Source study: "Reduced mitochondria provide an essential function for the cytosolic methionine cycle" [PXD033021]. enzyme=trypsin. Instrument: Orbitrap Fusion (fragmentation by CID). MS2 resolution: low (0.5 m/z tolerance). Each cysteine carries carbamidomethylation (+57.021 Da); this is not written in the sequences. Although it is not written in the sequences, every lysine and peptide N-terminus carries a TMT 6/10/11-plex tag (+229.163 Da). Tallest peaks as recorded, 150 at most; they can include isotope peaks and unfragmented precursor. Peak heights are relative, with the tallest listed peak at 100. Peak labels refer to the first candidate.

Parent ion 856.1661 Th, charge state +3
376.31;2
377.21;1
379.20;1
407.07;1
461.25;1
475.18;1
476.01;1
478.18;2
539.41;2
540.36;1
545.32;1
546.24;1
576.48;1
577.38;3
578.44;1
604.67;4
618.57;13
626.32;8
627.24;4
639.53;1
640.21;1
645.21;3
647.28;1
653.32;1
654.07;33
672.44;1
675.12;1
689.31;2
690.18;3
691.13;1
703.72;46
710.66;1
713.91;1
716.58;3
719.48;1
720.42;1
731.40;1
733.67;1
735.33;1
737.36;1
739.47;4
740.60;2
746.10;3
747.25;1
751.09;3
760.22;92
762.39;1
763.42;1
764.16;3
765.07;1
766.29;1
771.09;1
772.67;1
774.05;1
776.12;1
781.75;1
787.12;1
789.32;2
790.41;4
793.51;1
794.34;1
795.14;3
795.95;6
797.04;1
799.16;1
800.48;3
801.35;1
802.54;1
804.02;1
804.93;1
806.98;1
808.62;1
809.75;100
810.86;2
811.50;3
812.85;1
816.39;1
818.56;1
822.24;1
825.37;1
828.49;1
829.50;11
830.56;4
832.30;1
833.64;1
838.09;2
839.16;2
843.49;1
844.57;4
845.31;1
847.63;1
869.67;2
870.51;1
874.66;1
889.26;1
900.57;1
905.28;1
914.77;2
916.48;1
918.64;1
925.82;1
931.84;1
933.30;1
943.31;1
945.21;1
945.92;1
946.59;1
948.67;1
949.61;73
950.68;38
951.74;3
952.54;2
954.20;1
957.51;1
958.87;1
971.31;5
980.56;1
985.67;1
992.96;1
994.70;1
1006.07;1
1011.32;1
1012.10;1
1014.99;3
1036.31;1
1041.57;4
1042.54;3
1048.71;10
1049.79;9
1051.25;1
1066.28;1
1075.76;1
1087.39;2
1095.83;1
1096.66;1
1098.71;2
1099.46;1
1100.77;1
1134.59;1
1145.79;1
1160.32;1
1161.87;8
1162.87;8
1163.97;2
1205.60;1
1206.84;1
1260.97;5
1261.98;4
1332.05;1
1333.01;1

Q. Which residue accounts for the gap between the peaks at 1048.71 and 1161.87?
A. The spacing of 113.16 matches leucine or isoleucine (L/I), whose residue mass is 113.08.

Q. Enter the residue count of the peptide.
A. 20 residues.

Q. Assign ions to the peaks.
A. y1 = 376.31 | y1 13C = 377.21 | y2 = 539.41 | y2 13C = 540.36 | b10++ = 618.57 | y3 = 626.32 | y3 13C = 627.24 | b11++ = 654.07 | b12++ = 703.72 | y4 = 739.47 | y4 13C = 740.60 | b13++ = 760.22 | b14-H2O++ = 800.48 | b14++ = 809.75 | b6-H2O = 811.50 | b6 = 829.50 | b6 13C = 830.56 | b16++ = 914.77 | y6 = 949.61 | y6 13C = 950.68 | b17++ = 971.31 | b8 = 1041.57 | b8 13C = 1042.54 | y7 = 1048.71 | y8 = 1161.87 | y9 = 1260.97 | y9 13C = 1261.98

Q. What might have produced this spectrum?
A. ACIAAIPDGHAVLVPLISYK, 0.99

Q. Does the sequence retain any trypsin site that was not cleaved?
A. It has none.

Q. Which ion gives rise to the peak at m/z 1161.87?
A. The signal at m/z 1161.87 is annotated y8: the last 8 residues (LVPLISYK), charge 1+.